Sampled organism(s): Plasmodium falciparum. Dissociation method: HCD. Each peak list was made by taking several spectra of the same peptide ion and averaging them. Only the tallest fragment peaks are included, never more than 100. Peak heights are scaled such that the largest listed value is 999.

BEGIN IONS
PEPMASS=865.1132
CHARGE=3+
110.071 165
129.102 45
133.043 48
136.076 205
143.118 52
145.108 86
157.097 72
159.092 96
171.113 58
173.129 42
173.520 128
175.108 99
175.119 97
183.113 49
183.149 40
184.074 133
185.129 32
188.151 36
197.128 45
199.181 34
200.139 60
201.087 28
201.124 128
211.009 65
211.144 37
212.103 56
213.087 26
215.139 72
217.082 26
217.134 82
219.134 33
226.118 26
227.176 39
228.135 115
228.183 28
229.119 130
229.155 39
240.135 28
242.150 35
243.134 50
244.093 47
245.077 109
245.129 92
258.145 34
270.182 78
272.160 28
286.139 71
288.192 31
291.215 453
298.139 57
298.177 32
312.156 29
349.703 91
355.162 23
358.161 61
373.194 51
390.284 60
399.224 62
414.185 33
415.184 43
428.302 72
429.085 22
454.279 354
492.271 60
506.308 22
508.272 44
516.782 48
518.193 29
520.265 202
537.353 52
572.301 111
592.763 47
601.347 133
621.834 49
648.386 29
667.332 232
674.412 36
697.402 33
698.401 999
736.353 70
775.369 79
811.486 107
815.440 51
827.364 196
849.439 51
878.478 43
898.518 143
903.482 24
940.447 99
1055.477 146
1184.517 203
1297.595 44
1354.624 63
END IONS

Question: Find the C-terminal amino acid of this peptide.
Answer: K, lysine.

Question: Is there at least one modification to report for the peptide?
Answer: Yes. Reportable: an iTRAQ 4-plex tag on the N-terminus, carbamidomethylation on C5 and an iTRAQ 4-plex tag on K19.

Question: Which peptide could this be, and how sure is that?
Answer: (itraq4)-NNFFC(cam)IDELGLDISIPFYK(itraq4)
Confidence: 0.99

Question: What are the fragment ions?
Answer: y1 at 291.215, y2 at 454.279, y3 at 601.347, y4 at 698.401, y4^2+ at 349.703, y5 at 811.486, y6 at 898.518, y7^2+ at 506.308, b2 at 373.194, b3 at 520.265, b4 at 667.332, b5 at 827.364, b6 at 940.447, b7 at 1055.477, b8 at 1184.517, b9 at 1297.595, b10 at 1354.624, a3 at 492.271, internal-LG-CO at 143.118, internal-LG at 171.113, internal-IS-CO at 173.129, internal-IS-H2O at 183.113, internal-IP-CO at 183.149, internal-IS at 201.124, internal-IP at 211.144, internal-EL-CO at 215.139, internal-DE-CO at 217.082, internal-PF-CO at 217.134, internal-ID at 229.119, internal-EL at 243.134, internal-DE at 245.077, internal-PF at 245.129, internal-GLD at 286.139, internal-SIP at 298.177, internal-IDE at 358.161, internal-LGLD at 399.224, internal-DELG at 415.184, internal-C(cam)IDE at 518.193, immonium C(cam) at 133.043, immonium Y at 136.076, intact tag at 145.108

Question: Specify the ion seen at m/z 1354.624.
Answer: m/z 1354.624 represents b10, namely the first 10 residues (NNFFCIDELG), charge 1+.

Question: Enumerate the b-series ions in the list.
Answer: b2, b3, b4, b5, b6, b7, b8, b9 and b10.